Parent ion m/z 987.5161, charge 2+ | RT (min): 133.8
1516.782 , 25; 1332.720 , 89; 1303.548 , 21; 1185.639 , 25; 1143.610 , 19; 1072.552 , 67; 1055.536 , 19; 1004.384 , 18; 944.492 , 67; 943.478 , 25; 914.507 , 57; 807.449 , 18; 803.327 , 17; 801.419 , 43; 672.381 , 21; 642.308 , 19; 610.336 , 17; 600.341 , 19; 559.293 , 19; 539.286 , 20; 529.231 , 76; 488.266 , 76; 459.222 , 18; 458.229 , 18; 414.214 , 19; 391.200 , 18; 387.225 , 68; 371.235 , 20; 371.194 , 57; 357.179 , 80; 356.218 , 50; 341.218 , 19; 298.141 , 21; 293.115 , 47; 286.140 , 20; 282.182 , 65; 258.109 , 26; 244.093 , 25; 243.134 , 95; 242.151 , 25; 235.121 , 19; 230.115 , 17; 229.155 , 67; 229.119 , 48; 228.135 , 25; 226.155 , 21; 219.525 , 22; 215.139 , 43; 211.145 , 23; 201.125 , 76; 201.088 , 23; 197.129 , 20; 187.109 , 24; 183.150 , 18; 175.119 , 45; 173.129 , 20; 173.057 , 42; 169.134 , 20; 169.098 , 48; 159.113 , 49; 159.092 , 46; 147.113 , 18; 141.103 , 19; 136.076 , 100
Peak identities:
ion	m/z
y1 +R	175.119
y6	807.449
y7 +H	944.492
y8 +Q	1072.552
y9 +L	1185.639
y10 +F	1332.720
b1 +(+43.01)-E	173.057
b2 +L	286.140
b4 +NE	529.231
b5 +I	642.308
y8-NH3	1055.536
internal LNE	357.179
imm(Y)	136.076
Possible identities: {"(+43.01)-ELNEIFLQHDLLQYR": "highly likely"}
Mods: carbamylation on the N-terminus | Chemical formula: C89H136N24O27 | Calculated monoisotopic mass: 1973.0007 Da | Cleavages seen: 9 of 14 | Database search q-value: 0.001 | Protein: Creatinase (NEMVEDRAFT_v1g166808, A7S5W0) | Organism: Nematostella vectensis | Measured neutral mass: 1973.018 Da

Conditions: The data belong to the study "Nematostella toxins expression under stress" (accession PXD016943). Derived from Nematostella vectensis. Recorded for this sample: material: whole polyps (3 females pooled); strain: North Carolina population; treatment: control (20 °C, normal conditions). The proteins were cleaved with trypsin. Fragment spectra were generated by HCD and measured on Q Exactive.